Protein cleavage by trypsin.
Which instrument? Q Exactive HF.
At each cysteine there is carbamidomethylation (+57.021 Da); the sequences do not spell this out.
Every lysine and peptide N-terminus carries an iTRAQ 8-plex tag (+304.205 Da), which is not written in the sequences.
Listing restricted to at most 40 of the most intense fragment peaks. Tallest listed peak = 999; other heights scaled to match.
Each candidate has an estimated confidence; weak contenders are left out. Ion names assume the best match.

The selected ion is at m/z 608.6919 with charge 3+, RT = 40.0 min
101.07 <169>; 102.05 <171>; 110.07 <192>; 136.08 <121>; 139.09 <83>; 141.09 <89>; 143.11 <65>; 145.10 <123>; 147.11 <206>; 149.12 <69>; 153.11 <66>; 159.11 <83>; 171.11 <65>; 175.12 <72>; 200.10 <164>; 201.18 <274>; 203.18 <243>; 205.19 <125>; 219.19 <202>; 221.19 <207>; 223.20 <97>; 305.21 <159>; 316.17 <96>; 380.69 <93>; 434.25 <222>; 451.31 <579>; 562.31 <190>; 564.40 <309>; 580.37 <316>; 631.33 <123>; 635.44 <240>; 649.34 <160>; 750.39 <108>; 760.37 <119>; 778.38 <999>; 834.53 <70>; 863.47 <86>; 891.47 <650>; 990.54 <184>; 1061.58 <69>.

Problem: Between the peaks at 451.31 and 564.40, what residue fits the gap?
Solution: Peak-to-peak difference 113.09; matches leucine or isoleucine (L/I), residue mass 113.08.

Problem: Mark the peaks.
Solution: 101.07 -> imm. Q; 102.05 -> imm. E; 171.11 -> VA internal; 200.10 -> AQ internal; 305.21 -> tag ion; 434.25 -> b1; 451.31 -> y1; 562.31 -> b2; 564.40 -> y2; 631.33 -> b3-H2O; 635.44 -> y3; 649.34 -> b3; 750.39 -> a4; 760.37 -> b4-H2O; 778.38 -> b4; 834.53 -> y5; 863.47 -> a5; 891.47 -> b5; 990.54 -> b6; 1061.58 -> b7

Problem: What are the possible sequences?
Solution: EQSELVAQALK, probability 99%

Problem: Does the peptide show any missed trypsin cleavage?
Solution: No.

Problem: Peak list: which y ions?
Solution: y1, y2, y3 and y5.

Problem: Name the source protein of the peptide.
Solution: DnaJ heat shock protein family (Hsp40) member C13 (DNAJC13, A0A452E7Q8), residues 2120 to 2130 (not unique: other genes encoding it, 3).

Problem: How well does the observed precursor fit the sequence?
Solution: Calculated m/z: 608.6944; error: -4.1 ppm.